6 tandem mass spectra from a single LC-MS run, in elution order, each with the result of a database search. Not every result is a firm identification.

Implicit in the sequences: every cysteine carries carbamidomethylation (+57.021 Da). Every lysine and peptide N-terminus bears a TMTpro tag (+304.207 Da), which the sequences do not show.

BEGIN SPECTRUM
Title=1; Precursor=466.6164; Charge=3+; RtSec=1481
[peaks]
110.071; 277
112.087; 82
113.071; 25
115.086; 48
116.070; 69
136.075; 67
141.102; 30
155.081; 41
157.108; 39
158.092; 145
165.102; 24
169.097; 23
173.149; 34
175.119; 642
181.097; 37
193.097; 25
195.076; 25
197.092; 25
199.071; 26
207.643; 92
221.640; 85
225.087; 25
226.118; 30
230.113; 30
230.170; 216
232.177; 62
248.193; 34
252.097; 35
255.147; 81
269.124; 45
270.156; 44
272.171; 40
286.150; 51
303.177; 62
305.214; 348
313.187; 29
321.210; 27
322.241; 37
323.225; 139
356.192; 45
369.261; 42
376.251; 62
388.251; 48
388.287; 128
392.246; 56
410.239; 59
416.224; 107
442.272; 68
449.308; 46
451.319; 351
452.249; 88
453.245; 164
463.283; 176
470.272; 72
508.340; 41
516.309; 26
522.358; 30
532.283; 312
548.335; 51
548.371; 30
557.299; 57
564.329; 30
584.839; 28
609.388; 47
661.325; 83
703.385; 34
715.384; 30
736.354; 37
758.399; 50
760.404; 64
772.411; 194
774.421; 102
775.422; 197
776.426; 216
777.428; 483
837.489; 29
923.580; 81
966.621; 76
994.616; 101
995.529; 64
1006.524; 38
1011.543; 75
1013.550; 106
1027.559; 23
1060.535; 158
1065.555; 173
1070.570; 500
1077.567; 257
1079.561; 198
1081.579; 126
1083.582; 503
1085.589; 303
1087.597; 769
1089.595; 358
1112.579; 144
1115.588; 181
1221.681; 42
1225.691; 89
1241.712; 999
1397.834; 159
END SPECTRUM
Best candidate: KEGATQR
Conf.: fairly high, 90%
Other contenders: n/a
Mods: only the fixed ones | Monoisotopic mass: 1396.8284 Da | Precursor mass error: -0.7 ppm | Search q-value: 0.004 | Precursor neutral mass: 1396.827 Da
Ions assigned:
175.119,y1
303.177,y2
532.283,y5
661.325,y6
369.261,b1++
923.580,b3
994.616,b4
548.335,b5++
157.108,y1-H2O
158.092,y1-NH3
286.150,y2-NH3
966.621,a4
1397.834,p
112.087,immonium R-NH3
305.214,cleaved tag

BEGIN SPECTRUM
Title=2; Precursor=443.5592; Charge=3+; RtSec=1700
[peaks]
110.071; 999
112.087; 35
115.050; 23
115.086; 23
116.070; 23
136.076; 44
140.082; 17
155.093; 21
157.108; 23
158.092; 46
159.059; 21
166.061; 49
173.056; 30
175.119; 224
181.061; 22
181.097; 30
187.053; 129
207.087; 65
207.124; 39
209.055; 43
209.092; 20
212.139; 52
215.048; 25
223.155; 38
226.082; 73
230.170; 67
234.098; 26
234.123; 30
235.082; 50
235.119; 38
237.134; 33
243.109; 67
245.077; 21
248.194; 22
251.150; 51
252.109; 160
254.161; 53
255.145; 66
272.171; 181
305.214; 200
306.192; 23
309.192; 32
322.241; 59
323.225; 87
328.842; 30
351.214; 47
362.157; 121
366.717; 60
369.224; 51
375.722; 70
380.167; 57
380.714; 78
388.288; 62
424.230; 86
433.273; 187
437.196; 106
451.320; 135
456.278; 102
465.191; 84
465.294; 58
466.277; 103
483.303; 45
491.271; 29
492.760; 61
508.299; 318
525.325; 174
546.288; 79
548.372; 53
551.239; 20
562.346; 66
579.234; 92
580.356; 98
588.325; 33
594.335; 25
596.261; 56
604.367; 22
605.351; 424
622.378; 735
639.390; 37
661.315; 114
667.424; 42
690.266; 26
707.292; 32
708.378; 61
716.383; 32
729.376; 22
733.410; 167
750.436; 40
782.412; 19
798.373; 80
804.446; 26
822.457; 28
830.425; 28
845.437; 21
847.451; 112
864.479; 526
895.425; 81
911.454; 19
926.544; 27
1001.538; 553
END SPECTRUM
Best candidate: unassigned
Precursor neutral mass: 1327.656 Da

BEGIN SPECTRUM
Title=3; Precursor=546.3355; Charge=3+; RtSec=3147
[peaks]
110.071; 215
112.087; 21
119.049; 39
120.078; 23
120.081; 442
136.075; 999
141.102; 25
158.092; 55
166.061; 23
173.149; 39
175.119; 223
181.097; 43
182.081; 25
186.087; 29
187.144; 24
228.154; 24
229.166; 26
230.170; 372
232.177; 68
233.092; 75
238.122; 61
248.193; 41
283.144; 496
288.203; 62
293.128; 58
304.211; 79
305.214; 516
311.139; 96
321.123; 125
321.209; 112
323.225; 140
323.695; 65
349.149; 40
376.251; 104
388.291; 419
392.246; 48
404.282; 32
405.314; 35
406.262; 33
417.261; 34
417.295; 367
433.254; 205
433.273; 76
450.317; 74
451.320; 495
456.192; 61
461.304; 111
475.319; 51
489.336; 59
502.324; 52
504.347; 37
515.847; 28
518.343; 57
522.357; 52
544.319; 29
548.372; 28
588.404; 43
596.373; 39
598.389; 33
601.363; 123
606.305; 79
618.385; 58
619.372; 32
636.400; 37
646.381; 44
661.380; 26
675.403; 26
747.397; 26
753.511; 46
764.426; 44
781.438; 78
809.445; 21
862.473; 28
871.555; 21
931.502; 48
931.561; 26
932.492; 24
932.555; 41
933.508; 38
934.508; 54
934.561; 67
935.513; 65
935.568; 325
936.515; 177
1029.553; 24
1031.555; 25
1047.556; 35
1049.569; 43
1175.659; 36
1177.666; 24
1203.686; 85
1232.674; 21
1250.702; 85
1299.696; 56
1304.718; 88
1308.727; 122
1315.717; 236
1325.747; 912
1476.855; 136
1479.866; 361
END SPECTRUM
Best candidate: no confident match
Precursor neutral mass: 1635.985 Da

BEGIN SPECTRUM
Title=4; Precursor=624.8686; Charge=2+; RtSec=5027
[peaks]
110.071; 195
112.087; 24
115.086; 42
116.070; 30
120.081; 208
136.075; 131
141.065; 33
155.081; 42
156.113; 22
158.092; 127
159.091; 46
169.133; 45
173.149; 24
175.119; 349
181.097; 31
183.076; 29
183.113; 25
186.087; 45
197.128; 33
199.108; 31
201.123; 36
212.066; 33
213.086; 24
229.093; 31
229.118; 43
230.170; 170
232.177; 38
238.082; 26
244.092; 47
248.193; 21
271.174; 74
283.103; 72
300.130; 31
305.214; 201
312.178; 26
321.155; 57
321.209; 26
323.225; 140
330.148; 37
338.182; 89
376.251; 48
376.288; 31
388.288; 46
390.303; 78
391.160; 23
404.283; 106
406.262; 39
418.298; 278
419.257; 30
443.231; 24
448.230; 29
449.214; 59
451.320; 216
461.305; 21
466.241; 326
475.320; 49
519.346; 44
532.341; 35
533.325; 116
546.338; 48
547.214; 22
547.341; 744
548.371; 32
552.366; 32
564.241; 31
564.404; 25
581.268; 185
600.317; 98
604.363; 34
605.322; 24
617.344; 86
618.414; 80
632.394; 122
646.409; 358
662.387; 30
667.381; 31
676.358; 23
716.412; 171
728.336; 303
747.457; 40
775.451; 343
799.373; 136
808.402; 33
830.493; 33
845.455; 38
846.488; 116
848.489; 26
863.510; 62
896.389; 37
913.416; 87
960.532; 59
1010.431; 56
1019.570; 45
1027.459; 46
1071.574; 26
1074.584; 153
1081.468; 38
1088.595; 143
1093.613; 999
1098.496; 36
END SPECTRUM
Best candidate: VEVPTMLR
Conf.: medium, 65%
Other contenders: n/a
Precursor neutral mass: 1247.723 Da
Ions assigned:
175.119,y1
617.344,y5
716.412,y6
845.455,y7
404.283,b1
533.325,b2
632.394,b3
830.493,b5
158.092,y1-NH3
271.174,y2-NH3
600.317,y5-NH3
376.288,a1
112.087,immonium R-NH3
305.214,cleaved tag

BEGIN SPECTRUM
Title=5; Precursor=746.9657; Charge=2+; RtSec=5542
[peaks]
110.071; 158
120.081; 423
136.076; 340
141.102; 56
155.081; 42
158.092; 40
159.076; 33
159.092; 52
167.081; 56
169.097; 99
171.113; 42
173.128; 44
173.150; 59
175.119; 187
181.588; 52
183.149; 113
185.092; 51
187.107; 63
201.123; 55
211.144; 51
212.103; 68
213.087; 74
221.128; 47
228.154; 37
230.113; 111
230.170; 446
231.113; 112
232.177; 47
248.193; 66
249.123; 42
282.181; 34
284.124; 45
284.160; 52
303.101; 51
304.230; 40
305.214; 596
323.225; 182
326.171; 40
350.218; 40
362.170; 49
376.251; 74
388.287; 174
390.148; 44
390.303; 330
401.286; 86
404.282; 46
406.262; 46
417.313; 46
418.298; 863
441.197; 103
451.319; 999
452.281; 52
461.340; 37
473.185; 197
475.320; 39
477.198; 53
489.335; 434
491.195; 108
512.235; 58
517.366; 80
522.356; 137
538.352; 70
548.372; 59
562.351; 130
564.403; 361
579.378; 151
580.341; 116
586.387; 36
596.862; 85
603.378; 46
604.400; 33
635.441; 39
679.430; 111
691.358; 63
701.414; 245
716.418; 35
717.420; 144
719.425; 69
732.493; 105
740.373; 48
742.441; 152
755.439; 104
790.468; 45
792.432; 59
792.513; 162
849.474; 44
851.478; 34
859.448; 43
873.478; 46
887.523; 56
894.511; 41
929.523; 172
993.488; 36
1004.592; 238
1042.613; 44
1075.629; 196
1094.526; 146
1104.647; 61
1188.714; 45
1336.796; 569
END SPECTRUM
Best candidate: LAPDEVLK
Conf.: very low, 20%
Other contenders: LADPEVLK, very low, 10%
Precursor neutral mass: 1491.917 Da
Ions assigned, assuming the first:
451.319,y1
564.403,y2
792.513,y4
1004.592,y6
1075.629,y7
418.298,b1
489.335,b2
586.387,b3
701.414,b4
929.523,b6
1042.613,b7
390.303,a1
461.340,a2
284.124,internal APD
441.197,internal PDEV
305.214,cleaved tag

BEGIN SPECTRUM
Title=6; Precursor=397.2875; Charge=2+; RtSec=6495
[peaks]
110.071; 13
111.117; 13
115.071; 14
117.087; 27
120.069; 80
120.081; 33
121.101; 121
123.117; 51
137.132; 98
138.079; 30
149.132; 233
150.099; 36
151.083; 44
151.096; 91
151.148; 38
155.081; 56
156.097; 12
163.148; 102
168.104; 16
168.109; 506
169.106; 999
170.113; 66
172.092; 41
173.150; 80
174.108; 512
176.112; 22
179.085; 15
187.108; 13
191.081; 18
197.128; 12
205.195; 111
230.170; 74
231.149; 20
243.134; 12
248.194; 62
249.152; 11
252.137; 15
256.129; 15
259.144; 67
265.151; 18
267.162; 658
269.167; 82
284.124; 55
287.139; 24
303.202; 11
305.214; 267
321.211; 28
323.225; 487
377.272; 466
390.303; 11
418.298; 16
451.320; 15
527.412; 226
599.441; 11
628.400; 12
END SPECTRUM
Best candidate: no confident match
Precursor neutral mass: 792.560 Da

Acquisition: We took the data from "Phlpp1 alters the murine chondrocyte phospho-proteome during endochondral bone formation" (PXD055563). The sample was prepared from Mus musculus. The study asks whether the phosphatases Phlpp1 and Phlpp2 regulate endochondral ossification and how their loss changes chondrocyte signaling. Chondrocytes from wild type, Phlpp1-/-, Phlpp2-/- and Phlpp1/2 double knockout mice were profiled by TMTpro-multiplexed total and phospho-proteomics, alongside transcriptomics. Sample details: material: chondrocytes; extract: total protein (unenriched); fraction: 07. Peptides were produced with trypsin as the protease. Source instrument: Orbitrap Fusion Lumos.